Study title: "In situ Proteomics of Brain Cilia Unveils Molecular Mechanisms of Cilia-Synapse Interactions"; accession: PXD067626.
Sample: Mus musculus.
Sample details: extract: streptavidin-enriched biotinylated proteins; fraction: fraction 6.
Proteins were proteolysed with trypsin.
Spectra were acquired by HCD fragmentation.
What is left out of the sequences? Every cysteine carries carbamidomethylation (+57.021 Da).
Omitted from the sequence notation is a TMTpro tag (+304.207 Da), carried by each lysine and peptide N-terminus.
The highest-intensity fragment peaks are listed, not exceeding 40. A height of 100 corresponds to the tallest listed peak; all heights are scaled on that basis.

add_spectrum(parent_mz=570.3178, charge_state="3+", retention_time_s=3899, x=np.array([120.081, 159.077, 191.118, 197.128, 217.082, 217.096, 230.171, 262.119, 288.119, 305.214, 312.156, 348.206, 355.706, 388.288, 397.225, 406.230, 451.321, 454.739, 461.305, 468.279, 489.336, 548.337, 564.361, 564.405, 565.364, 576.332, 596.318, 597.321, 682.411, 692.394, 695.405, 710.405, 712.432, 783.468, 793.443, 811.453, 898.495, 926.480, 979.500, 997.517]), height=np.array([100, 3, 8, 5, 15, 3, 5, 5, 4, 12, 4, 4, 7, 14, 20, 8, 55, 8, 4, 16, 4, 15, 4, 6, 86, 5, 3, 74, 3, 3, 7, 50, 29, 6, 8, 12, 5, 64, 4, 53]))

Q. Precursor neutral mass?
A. Multiplying (m/z − 1.00728) by 3 gives a neutral mass of 1707.932 Da.

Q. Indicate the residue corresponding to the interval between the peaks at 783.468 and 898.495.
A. Observed 115.027, residue mass 115.027, matched to aspartate (D).

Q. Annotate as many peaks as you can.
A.
* 451.321 = y1
* 565.364 = y2
* 712.432 = y3
* 783.468 = y4
* 898.495 = y5
* 468.279 = b1
* 597.321 = b2
* 710.405 = b3
* 811.453 = b4
* 926.480 = b5
* 997.517 = b6
* 548.337 = y2-NH3
* 695.405 = y3-NH3
* 348.206 = y3-NH3^2
* 692.394 = b3-H2O
* 793.443 = b4-H2O
* 979.500 = b6-H2O
* 682.411 = a3
* 217.082 = internal TD
* 262.119 = internal FN
* 288.119 = internal TDA
* 120.081 = immonium F
* 305.214 = whole tag

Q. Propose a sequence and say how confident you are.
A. YELTDAFNK - 99%

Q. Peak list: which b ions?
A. b1, b2, b3, b4, b5 and b6.

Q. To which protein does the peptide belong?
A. E3 ubiquitin-protein ligase UBR1 (Ubr1, O70481), residues 715 to 723.

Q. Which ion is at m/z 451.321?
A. At m/z 451.321: y1, corresponding to the last residue (K), charge 1+.